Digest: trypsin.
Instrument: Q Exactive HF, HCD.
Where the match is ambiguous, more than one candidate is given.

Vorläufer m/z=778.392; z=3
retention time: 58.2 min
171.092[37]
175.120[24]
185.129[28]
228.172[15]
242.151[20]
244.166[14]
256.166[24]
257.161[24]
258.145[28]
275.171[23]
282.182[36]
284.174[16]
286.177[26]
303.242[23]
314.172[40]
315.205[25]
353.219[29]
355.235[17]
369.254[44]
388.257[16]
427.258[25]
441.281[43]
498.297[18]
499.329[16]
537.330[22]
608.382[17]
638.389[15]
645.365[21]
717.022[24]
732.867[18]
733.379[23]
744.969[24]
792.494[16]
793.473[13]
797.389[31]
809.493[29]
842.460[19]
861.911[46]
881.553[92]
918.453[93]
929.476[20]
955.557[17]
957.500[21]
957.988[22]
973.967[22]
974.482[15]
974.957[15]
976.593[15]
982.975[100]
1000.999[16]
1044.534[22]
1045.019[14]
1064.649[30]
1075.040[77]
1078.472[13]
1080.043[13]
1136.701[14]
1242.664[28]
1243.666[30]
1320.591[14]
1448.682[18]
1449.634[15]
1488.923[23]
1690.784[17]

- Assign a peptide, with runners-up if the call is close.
  1. AIK[Propionyl]ELEEWYARQDEQLQK [0.90]

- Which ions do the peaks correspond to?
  {"185.129": "b2", "257.161": "y2-H2O", "258.145": "y2-NH3", "275.171": "y2", "369.254": "b3", "388.257": "y3", "427.258": "int. IK[Propionyl]E", "498.297": "b4", "645.365": "y5", "717.022": "y16^3", "732.867": "y11^2", "797.389": "y12^2", "861.911": "y13^2", "918.453": "y14^2", "973.967": "y15-H2O^2", "982.975": "y15^2", "1075.040": "y16^2"}